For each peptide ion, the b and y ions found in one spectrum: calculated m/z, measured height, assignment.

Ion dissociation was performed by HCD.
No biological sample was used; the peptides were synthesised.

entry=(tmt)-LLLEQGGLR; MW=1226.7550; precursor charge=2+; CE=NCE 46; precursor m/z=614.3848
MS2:
{175.119, 87} y1
{288.203, 5} y2
{343.254, 97} b1
{345.224, 6} y3
{402.246, 16} y4
{456.338, 100} b2
{530.305, 35} y5
{569.422, 60} b3
{659.347, 10} y6
{698.465, 38} b4
{772.431, 13} y7
{826.524, 7} b5
{883.545, 9} b6
{885.515, 17} y8
{940.567, 6} b7

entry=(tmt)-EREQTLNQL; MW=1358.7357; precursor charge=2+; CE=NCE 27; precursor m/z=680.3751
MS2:
{260.160, 10} y2
{359.213, 6} b1
{374.203, 9} y3
{386.711, 2} b4++
{437.235, 6} b5++
{493.777, 9} b6++
{515.314, 3} b2
{550.799, 26} b7++
{614.828, 100} b8++
{644.357, 7} b3
{716.394, 2} y6
{772.415, 3} b4
{873.463, 3} b5
{986.547, 7} b6
{1001.537, 3} y8
{1100.590, 9} b7

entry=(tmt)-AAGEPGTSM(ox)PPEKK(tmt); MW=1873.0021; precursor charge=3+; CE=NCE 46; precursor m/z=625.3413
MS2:
{252.689, 2} y2++
{301.207, 14} b1
{365.737, 19} y4++
{372.244, 10} b2
{376.276, 39} y1
{414.263, 16} y5++
{429.266, 17} b3
{504.371, 27} y2
{558.308, 100} b4
{633.413, 13} y3
{655.361, 4} b5
{712.383, 16} b6
{730.466, 35} y4
{813.430, 7} b7
{827.519, 19} y5
{900.462, 7} b8

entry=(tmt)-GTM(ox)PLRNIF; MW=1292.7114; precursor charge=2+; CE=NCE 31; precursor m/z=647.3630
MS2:
{166.086, 15} y1
{279.170, 12} y2
{287.192, 26} b1
{388.239, 42} b2
{451.260, 47} b6++
{508.281, 48} b7++
{535.275, 100} b3
{549.314, 15} y4
{564.823, 76} b8++
{662.398, 5} y5
{745.412, 24} b5
{759.451, 64} y6
{901.513, 26} b6
{906.487, 9} y7
{1007.534, 9} y8